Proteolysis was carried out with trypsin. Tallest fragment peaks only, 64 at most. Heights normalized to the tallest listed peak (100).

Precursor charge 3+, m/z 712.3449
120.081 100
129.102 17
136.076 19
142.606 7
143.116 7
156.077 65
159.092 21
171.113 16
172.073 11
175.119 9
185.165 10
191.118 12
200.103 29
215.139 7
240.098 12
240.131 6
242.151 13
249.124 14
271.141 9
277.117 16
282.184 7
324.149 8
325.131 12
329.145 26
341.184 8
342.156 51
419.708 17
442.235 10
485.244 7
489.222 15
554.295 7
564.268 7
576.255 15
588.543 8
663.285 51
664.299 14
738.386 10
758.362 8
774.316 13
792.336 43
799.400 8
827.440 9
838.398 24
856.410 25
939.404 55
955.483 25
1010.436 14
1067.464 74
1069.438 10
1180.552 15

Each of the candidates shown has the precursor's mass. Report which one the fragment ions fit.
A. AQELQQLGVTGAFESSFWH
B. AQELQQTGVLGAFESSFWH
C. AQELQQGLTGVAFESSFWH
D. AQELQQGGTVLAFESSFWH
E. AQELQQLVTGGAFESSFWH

Chosen: B (AQELQQTGVLGAFESSFWH). b and y ion matches: 12 for A, 16 for B, 11 for C, 11 for D and 12 for E.

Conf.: confident, 99%
Annotation: Imm-F at 120.081 | y9 at 1067.464 | y1 at 156.077 | y7 at 939.404 | y5 at 663.285 | y2 at 342.156 | y6 at 792.336 | b2 at 200.103 | b3 at 329.145 | b9 at 955.483 | b8 at 856.410 | b8-H2O at 838.398 | Imm-W at 159.092 | internal-LG at 171.113 | internal-FE at 277.117 | y3 at 489.222 | y4 at 576.255 | y10 at 1180.552 | y8 at 1010.436 | internal-FE-CO at 249.124 | y6-H2O at 774.316 | internal-LQ at 242.151 | b4 at 442.235 | b7 at 799.400 | internal-LG-CO at 143.116